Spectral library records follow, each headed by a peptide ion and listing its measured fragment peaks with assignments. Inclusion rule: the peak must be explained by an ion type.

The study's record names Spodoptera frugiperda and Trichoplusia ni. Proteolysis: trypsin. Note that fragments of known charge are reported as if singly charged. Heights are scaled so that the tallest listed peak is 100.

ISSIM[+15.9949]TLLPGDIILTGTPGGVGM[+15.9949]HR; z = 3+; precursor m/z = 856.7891
173.129: 10.6% "a2+"
175.119: 12.8% "y1+"
183.113: 4.7% "b2-H2O+"
199.180: 4.5% "int. LL-CO"
201.123: 9.3% "b2+"
215.139: 8.3% "int. TL"
227.175: 5.8% "int. LL"
231.080: 4.8% "int. M[+15.9949]T-H2O"
249.090: 14.9% "int. M[+15.9949]T"
261.126: 4.9% "int. IM[+15.9949]"
270.107: 50.1% "int. PGD"
270.143: 26.9% "b3-H2O+"
288.155: 7.5% "b3+"
312.177: 5.1% "y2+"
344.163: 6.0% "int. IM[+15.9949]T-H2O"
348.159: 4.6% "int. SIM[+15.9949]"
362.173: 15.2% "int. IM[+15.9949]T"
383.191: 36.3% "int. LPGD"
435.191: 6.9% "int. SSIM[+15.9949]"
475.258: 8.2% "int. IM[+15.9949]TL"
496.276: 24.0% "int. PGDII"
516.232: 7.3% "y4+"
609.361: 14.0% "int. PGDIIL"
631.311: 13.7% "b6-H2O+"
649.321: 6.1% "b6+"
665.345: 6.1% "y7-CH4SO+"
729.345: 11.3% "y7+"
744.392: 22.2% "b7-H2O+"
762.401: 80.6% "b7+"
826.398: 100.0% "y8+"
863.447: 7.9% "y9-CH4SO+"
875.490: 18.8% "b8+"
920.469: 29.5% "y10-CH4SO+"
927.446: 11.9% "y9+"
984.467: 31.8% "y10+"
1021.516: 31.7% "y11-CH4SO+"
1067.505: 5.9% "y11-H2O+"
1085.515: 32.3% "y11+"
1116.590: 4.6% "a11+"
1134.602: 21.7% "y12-CH4SO+"
1144.593: 10.1% "b11+"
1180.589: 4.9% "y12-H2O+"
1198.601: 21.5% "y12+"
1247.685: 6.7% "y13-CH4SO+"
1257.676: 9.4% "b12+"
1311.683: 8.2% "y13+"
1629.871: 10.9% "y17-CH4SO+"
1675.857: 6.6% "y17-H2O+"
1693.868: 18.9% "y17+"
Probability: 99%

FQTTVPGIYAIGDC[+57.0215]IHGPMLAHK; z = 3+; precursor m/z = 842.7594
110.072: 29.0% "imm. H"
120.081: 100.0% "imm. F"
129.102: 16.8% "y1-H2O+"
130.087: 9.0% "y1-NH3+"
136.076: 19.6% "imm. Y"
147.113: 20.8% "y1+"
155.082: 36.7% "int. PG"
183.113: 8.0% "int. TV-H2O"
201.123: 9.5% "int. TV"
209.104: 7.1% "int. AH"
242.150: 17.6% "int. AIG"
259.110: 19.8% "b2-NH3+"
266.162: 10.6% "y2-H2O+"
268.165: 38.4% "int. PGI"
276.134: 64.4% "b2+"
284.168: 24.0% "y2+"
355.208: 7.5% "y3+"
357.177: 9.4% "int. AIGD"
359.172: 9.2% "b3-H2O+"
377.182: 9.9% "b3+"
431.229: 20.0% "int. PGIY"
460.220: 16.5% "b4-H2O+"
502.274: 29.0% "y9++"
615.354: 8.6% "int. PGIYAI"
668.322: 10.5% "y12++"
696.393: 8.7% "y6+"
753.410: 30.4% "y7+"
890.468: 23.0% "y8+"
1163.584: 12.6% "y10+"
1278.608: 8.5% "y11+"
1317.625: 7.7% "y12-H2O+"
1335.630: 51.9% "y12+"
1448.719: 19.2% "y13+"
1519.756: 14.3% "y14+"
1682.820: 10.9% "y15+"
1949.971: 46.3% "y18+"
Probability: 99%

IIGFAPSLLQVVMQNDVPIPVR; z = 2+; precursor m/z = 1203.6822
120.081: 23.6% "imm. F"
167.081: 8.3% "int. PS-H2O"
175.119: 32.9% "y1+"
185.092: 12.5% "int. PS"
197.128: 7.3% "int. VP"
199.180: 43.5% "a2+"
205.097: 17.7% "int. GF"
227.175: 32.3% "b2+"
242.150: 12.5% "int. LQ"
276.134: 43.8% "int. GFA"
280.166: 26.8% "int. PSL-H2O"
284.197: 33.3% "b3+"
298.175: 33.6% "int. PSL"
310.210: 5.8% "int. VPI"
318.181: 27.5% "int. IGF"
341.217: 6.2% "int. LQV"
354.212: 13.3% "y3-NH3+"
355.234: 7.6% "int. LLQ"
371.240: 67.0% "y3+"
389.217: 52.1% "int. IGFA"
403.270: 21.0% "a4+"
411.260: 25.4% "int. PSLL"
431.263: 6.4% "b4+"
474.309: 14.9% "a5+"
502.303: 7.8% "b5+"
539.318: 25.3% "int. PSLLQ"
581.376: 89.6% "y5+"
638.386: 21.3% "int. PSLLQV"
668.376: 5.4% "b7-H2O+"
680.444: 87.5% "y6+"
686.384: 10.5% "b7+"
795.471: 7.8% "y7+"
909.511: 22.4% "y8+"
1037.571: 23.6% "y9+"
1168.613: 74.5% "y10+"
1267.681: 100.0% "y11+"
1366.752: 53.5% "y12+"
1477.792: 10.8% "y13-NH3+"
1494.803: 66.0% "y13+"
1607.890: 58.6% "y14+"
1720.978: 10.5% "y15+"
1808.015: 9.1% "y16+"
1905.059: 94.1% "y17+"
Probability: 99%

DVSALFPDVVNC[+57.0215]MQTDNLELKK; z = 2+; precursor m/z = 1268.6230
129.102: 15.1% "y1-H2O+"
147.113: 7.9% "y1+"
187.107: 6.1% "a2+"
215.102: 8.7% "b2+"
254.150: 15.6% "int. SAL-H2O"
258.145: 8.6% "int. VSA"
272.160: 14.8% "int. SAL"
275.207: 5.5% "y2+"
284.124: 8.8% "b3-H2O+"
302.133: 6.0% "b3+"
312.155: 7.1% "int. PDV"
355.161: 34.5% "b4-H2O+"
373.171: 30.1% "b4+"
388.291: 4.8% "y3+"
458.262: 9.9% "a5+"
468.243: 5.7% "b5-H2O+"
486.255: 33.6% "b5+"
615.314: 5.0% "b6-H2O+"
633.323: 12.4% "b6+"
744.460: 8.0% "y6+"
960.537: 5.1% "y8+"
1219.641: 5.6% "y10+"
1379.664: 7.4% "y11+"
1493.707: 19.4% "y12+"
1592.780: 6.2% "y13+"
1691.842: 8.6% "y14+"
1903.922: 100.0% "y16+"
2050.991: 35.7% "y17+"
Probability: 99%

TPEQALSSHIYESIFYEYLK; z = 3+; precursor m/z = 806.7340
110.072: 100.0% "imm. H"
120.081: 95.5% "imm. F"
129.102: 32.9% "y1-H2O+"
130.086: 23.4% "y1-NH3+"
136.076: 96.7% "imm. Y"
147.113: 44.0% "y1+"
171.113: 40.0% "a2+"
173.128: 9.7% "int. LS-CO"
199.108: 47.5% "b2+"
201.123: 13.8% "int. LS"
227.102: 28.1% "int. PE"
260.197: 25.9% "y2+"
265.117: 12.8% "int. YE-CO"
293.113: 29.2% "int. YE"
310.140: 7.4% "b3-H2O+"
328.148: 17.5% "b3+"
355.161: 16.7% "int. PEQ"
423.261: 24.3% "y3+"
440.181: 11.9% "int. FYE"
467.227: 13.9% "b9-H2O++"
527.244: 8.3% "b5+"
552.308: 13.7% "y4+"
715.365: 16.4% "y5+"
722.342: 7.9% "b13++"
796.380: 10.4% "b8-H2O+"
862.434: 27.7% "y6+"
923.457: 33.1% "a9+"
951.454: 40.5% "b9+"
975.519: 6.8% "y7+"
1062.555: 20.0% "y8+"
1064.536: 8.2% "b10+"
1191.589: 11.0% "y9+"
1227.597: 9.5% "b11+"
1354.654: 53.7% "y10+"
1425.673: 19.3% "b13-H2O+"
Probability: 99%

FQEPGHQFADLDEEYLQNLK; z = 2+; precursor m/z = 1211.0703
110.072: 83.6% "imm. H"
120.081: 79.9% "imm. F"
129.102: 38.8% "y1-H2O+"
130.087: 19.1% "y1-NH3+"
136.076: 54.9% "imm. Y"
147.113: 51.2% "y1+"
242.150: 18.5% "int. LQ"
243.109: 27.6% "int. QN"
259.111: 21.2% "b2-NH3+"
260.197: 39.4% "y2+"
266.125: 24.8% "int. HQ"
276.134: 79.9% "b2+"
292.141: 46.2% "int. PGH"
356.193: 26.3% "int. LQN"
357.214: 34.5% "y3-NH3+"
374.240: 79.4% "y3+"
405.174: 26.7% "b3+"
420.199: 55.1% "int. PGHQ"
484.290: 20.8% "y4-H2O+"
485.273: 55.9% "y4-NH3+"
502.299: 54.7% "y4+"
567.267: 33.6% "int. PGHQF"
615.383: 54.8% "y5+"
638.304: 22.0% "int. PGHQFA"
668.317: 25.4% "a6+"
696.308: 49.4% "b6+"
778.450: 40.5% "y6+"
824.370: 42.6% "b7+"
971.434: 28.0% "b8+"
1036.532: 32.5% "y8+"
1151.560: 31.2% "y9+"
1157.506: 21.2% "b10+"
1264.648: 36.0% "y10+"
1379.664: 33.3% "y11+"
1385.604: 25.9% "b12+"
1450.702: 50.1% "y12+"
1514.657: 25.2% "b13+"
1515.668: 28.5% "b13+ 13C"
1597.774: 53.5% "y13+"
1806.772: 28.6% "b15+"
1862.897: 30.4% "y15+"
1999.942: 35.1% "y17-NH3+"
2016.966: 100.0% "y17+"
2128.000: 26.0% "y18-H2O+"
Probability: 99%